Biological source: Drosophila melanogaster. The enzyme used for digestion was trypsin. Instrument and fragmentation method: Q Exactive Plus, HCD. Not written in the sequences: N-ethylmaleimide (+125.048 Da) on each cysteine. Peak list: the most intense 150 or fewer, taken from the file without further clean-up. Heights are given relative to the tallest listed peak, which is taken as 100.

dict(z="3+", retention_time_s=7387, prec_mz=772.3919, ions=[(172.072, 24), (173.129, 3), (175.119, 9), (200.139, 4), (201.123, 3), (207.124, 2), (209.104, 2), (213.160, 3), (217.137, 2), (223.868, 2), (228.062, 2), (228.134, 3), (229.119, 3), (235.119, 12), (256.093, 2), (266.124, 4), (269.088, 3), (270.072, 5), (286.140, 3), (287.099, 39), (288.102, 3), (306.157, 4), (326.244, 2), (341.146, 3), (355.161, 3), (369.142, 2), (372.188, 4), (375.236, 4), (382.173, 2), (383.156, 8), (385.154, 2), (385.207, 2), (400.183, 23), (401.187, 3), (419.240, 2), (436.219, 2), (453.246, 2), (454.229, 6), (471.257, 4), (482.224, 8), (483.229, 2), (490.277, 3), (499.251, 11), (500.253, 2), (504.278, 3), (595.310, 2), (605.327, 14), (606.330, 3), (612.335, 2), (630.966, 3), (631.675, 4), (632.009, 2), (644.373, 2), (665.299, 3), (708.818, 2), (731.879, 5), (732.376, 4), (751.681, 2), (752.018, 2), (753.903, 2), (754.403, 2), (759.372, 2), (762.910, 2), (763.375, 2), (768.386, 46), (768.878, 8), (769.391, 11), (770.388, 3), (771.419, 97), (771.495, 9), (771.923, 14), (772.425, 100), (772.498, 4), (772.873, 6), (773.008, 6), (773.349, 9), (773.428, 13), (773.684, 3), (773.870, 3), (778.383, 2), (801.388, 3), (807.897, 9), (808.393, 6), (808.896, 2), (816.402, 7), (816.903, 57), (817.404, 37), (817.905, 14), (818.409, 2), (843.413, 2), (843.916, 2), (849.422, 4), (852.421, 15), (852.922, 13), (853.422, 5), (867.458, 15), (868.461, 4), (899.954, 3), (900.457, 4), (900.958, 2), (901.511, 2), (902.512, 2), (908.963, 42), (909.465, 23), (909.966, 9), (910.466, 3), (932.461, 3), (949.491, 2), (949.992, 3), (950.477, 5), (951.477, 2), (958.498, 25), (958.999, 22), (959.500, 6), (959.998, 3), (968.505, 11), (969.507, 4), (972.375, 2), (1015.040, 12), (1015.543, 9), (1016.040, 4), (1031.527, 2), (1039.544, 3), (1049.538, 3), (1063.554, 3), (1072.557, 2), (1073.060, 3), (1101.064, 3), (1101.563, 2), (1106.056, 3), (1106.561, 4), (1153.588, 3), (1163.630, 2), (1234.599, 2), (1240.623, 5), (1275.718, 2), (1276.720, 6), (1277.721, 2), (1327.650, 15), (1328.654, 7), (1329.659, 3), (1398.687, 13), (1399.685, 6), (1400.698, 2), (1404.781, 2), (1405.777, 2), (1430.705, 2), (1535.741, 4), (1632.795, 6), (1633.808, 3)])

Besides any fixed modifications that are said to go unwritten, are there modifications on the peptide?
Modifications to report: none.

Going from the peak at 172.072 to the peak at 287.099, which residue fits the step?
The spacing of 115.027 matches aspartate (D), whose residue mass is 115.027.

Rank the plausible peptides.
* NGDLVLAPHASSNATVYTETVR	99%

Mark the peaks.
175.12 is y1+, 375.24 is y3+, 504.28 is y4+, 605.33 is y5+, 768.39 is y6+, 867.46 is y7+, 968.51 is y8+, 1039.54 is y9+, 1153.59 is y10+, 1240.62 is y11+, 1327.65 is y12+, 1398.69 is y13+, 1535.74 is y14+, 1632.80 is y15+, 816.90 is y15++, 852.42 is y16++, 908.96 is y17++, 958.50 is y18++, 1015.04 is y19++, 1072.56 is y20++, 1101.06 is y21++, 172.07 is b2+, 287.10 is b3+, 400.18 is b4+, 499.25 is b5+, 612.34 is b6+, 759.37 is y14-H2O++, 807.90 is y15-H2O++, 843.41 is y16-H2O++, 899.95 is y17-H2O++, 949.49 is y18-H2O++, 949.99 is y18-NH3++, 1063.55 is y20-H2O++, 269.09 is b3-H2O+, 270.07 is b3-NH3+, 382.17 is b4-H2O+, 383.16 is b4-NH3+, 482.22 is b5-NH3+, 595.31 is b6-NH3+, 900.46 is b9-NH3+, 1430.71 is b15-H2O+, 372.19 is a4+, 471.26 is a5+, 173.13 is int. TV-CO, 201.12 is int. TV, 207.12 is int. PH-CO, 209.10 is int. HA, 213.16 is int. LV, 229.12 is int. DL, 235.12 is int. PH, 286.14 is int. GDL, 306.16 is int. APH, 326.24 is int. LVL, 385.21 is int. GDLV, 419.24 is int. LAPH, 288.10 is b3+ 13C, 401.19 is b4+ 13C, 483.23 is b5-NH3+ 13C, 500.25 is b5+ 13C, 606.33 is y5+ 13C, 769.39 is y6+ 13C, 770.39 is y6+ 13C2, 808.39 is y15-H2O++ 13C, 808.90 is y15-H2O++ 13C2, 817.40 is y15++ 13C, 817.91 is y15++ 13C2, 818.41 is y15++ 13C3, 843.92 is y16-H2O++ 13C, 852.92 is y16++ 13C, 853.42 is y16++ 13C2, 868.46 is y7+ 13C, 909.47 is y17++ 13C, 909.97 is y17++ 13C2, 910.47 is y17++ 13C3, 959.00 is y18++ 13C, 959.50 is y18++ 13C2, 960.00 is y18++ 13C3, 969.51 is y8+ 13C, 1015.54 is y19++ 13C, 1016.04 is y19++ 13C2, 1073.06 is y20++ 13C, 1101.56 is y21++ 13C, 1328.65 is y12+ 13C, 1329.66 is y12+ 13C2, 1399.69 is y13+ 13C, 1400.70 is y13+ 13C2, 1633.81 is y15+ 13C

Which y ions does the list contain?
y1, y3, y4, y5, y6, y7, y8, y9, y10, y11, y12, y13, y14, y15, y16, y17, y18, y19, y20 and y21.

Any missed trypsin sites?
No, none.

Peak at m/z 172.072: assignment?
The ion b2+ accounts for m/z 172.072: the first 2 residues (NG), charge 1+.

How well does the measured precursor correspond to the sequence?
The theoretical m/z is 772.3924, which gives an error of -0.6 ppm.